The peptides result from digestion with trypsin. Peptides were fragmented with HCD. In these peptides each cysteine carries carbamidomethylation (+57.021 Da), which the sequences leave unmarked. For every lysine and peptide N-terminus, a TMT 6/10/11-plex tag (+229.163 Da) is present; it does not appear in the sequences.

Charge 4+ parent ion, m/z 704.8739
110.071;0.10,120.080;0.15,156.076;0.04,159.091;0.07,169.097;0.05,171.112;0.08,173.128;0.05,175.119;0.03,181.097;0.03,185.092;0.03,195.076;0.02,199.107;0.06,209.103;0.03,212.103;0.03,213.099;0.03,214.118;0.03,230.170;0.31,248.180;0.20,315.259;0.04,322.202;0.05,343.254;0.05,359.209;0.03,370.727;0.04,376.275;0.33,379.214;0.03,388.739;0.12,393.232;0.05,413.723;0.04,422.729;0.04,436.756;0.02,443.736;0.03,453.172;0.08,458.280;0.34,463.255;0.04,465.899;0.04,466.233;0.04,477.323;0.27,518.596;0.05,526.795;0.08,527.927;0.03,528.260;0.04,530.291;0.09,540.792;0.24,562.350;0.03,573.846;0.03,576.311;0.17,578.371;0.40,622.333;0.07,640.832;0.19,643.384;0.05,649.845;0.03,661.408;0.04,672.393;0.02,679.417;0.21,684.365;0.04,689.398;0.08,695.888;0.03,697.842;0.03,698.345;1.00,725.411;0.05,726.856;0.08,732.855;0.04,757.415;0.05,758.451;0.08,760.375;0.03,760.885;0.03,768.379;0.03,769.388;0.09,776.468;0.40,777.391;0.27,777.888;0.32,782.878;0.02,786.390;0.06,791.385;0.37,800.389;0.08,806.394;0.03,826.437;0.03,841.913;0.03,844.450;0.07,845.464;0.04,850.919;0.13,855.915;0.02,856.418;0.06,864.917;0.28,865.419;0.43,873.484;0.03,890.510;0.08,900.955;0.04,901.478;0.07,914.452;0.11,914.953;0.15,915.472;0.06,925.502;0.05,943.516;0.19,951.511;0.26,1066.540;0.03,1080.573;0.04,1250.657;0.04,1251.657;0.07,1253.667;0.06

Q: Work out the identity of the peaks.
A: 376.275 y(1)+ +K, 477.323 y(2)+ +T, 578.371 y(3)+ +T, 679.417 y(4)+ +T, 776.468 y(5)+ +P, 388.739 y(5)++, 890.510 y(6)+ +N, 393.232 b(1)+ +Y, 530.291 b(2)+ +H, 757.415 b(4)+ +IN, 379.214 b(4)++, 844.450 b(5)+ +S, 422.729 b(5)++, 943.516 b(6)+ +V, 1080.573 b(7)+ +H, 540.792 b(7)++, 576.311 b(8)++ +A, 640.832 b(9)++ +E, 698.345 b(10)++ +D, 465.899 b(10)+++, 791.385 b(11)++ +W, 527.927 b(11)+++, 864.917 b(12)++ +F, 914.452 b(13)++ +V, 661.408 y(4)-H2O+, 873.484 y(6)-NH3+, 436.756 y(6)-H2O++, 826.437 b(5)-H2O+, 413.723 b(5)-H2O++, 925.502 b(6)-H2O+, 463.255 b(6)-H2O++, 782.878 b(11)-NH3++, 855.915 b(12)-H2O++, 171.112 internal PT-CO, 181.097 internal PT-H2O, 199.107 internal PT, 209.103 internal HA, 212.103 internal NP, 214.118 internal VN, 453.172 internal HAED, 110.071 imm H, 120.080 imm F, 159.091 imm W, 230.170 tag ion, 466.233 b(10)+++ isotope, 528.260 b(11)+++ isotope, 865.419 b(12)++ isotope, 914.953 b(13)++ isotope

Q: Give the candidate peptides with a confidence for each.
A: YHINSVHAEDWFVVNPTTTK (prob. 0.99)